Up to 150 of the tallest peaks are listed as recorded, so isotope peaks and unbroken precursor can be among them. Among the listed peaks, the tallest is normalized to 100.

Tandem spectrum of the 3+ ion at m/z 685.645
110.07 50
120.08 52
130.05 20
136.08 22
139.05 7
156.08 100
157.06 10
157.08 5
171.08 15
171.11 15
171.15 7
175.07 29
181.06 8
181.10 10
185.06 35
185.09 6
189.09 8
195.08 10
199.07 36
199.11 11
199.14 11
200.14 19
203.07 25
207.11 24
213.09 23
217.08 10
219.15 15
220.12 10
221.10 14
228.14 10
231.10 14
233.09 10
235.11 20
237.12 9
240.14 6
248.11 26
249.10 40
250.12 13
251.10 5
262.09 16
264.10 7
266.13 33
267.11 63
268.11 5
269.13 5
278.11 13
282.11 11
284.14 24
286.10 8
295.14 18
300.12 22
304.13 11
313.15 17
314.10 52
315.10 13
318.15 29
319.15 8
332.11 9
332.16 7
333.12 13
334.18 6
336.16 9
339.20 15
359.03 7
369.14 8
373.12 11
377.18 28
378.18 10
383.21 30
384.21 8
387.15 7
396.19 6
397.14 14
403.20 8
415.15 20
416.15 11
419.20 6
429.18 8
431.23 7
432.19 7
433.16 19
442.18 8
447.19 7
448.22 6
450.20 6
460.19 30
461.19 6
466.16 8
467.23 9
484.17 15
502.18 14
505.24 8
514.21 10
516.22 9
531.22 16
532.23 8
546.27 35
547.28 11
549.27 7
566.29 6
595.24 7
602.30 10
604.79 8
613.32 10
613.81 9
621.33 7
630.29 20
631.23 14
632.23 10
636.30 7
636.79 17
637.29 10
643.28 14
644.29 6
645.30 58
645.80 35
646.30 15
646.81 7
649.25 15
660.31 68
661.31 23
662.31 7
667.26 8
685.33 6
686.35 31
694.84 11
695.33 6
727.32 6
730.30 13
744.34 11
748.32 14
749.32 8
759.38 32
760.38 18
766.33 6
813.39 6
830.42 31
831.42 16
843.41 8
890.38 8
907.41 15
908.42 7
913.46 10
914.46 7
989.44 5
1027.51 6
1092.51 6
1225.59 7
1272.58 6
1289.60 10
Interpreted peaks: 156.08 = y1 +H, 284.14 = y2 +Q, 383.21 = y3 +V, 546.27 = y4 +Y, 660.31 = y5 +N, 759.38 = y6 +V, 830.42 = y7 +A, 1289.60 = y11, 645.30 = y11²⁺, 694.84 = y12²⁺ +V, 203.07 = b2 +DS, 332.11 = b3 +E, 433.16 = b4 +T, 667.26 = b6 +SF, 766.33 = b7 +V, 266.13 = y2-H2O, 267.11 = y2-NH3, 643.28 = y5-NH3, 813.39 = y7-NH3, 913.46 = y8-CH4SO, 1225.59 = y11-CH4SO, 1272.58 = y11-NH3, 636.30 = y11-H2O²⁺, 636.79 = y11-NH3²⁺, 185.06 = b2-H2O, 314.10 = b3-H2O, 415.15 = b4-H2O, 502.18 = b5-H2O, 649.25 = b6-H2O, 748.32 = b7-H2O, 175.07 = a2, 171.08 = int. TS-H2O, 171.11 = int. AV, 181.10 = int. PT-H2O, 189.09 = int. TS, 199.07 = int. SE-H2O, 199.11 = int. PT, 200.14 = int. VQ-CO, 207.11 = int. SF-CO, 213.09 = int. ET-H2O, 217.08 = int. SE, 228.14 = int. VQ, 231.10 = int. ET, 235.11 = int. SF, 250.12 = int. NY-CO, 262.09 = int. NM[Oxidation], 278.11 = int. NY, 295.14 = int. PTN-H2O, 313.15 = int. PTN, 318.15 = int. M[Oxidation]AV, 333.12 = int. NM[Oxidation]A, 334.18 = int. SFV, 336.16 = int. TSF, 377.18 = int. VNY, 431.23 = int. SFVP, 432.19 = int. NM[Oxidation]AV, 448.22 = int. AVNY, 460.19 = int. PTNM[Oxidation], 505.24 = int. NYVQ, 531.22 = int. PTNM[Oxidation]A, 630.29 = int. PTNM[Oxidation]AV, 110.07 = imm H, 120.08 = imm F, 136.08 = imm Y, 157.08 = y1 M+1, 268.11 = y2-NH3 M+1, 315.10 = b3-H2O M+1, 384.21 = y3 M+1, 416.15 = b4-H2O M+1, 461.19 = int. PTNM[Oxidation] M+1, 547.28 = y4 M+1, 637.29 = y11-NH3²⁺ M+1, 644.29 = y5-NH3 M+1, 645.80 = y11²⁺ M+1, 646.30 = y11²⁺ M+2, 646.81 = y11²⁺ M+3, 661.31 = y5 M+1, 662.31 = y5 M+2, 749.32 = b7-H2O M+1, 760.38 = y6 M+1, 831.42 = y7 M+1, 914.46 = y8-CH4SO M+1
First choice: DSETSFVPTNM[Oxidation]AVNYVQH - 99%
Modified residues: oxidation on M11 | Molecular formula: C88H131N23O32S | Matched intensity: 70% | Protein match: Splicing factor C9orf78 (C9orf78, Q9NZ63) | Protein positions: 207-224 | Species: Homo sapiens | Precursor neutral mass: 2053.913 Da

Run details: Sample: Homo sapiens. Fragmentation mode: HCD.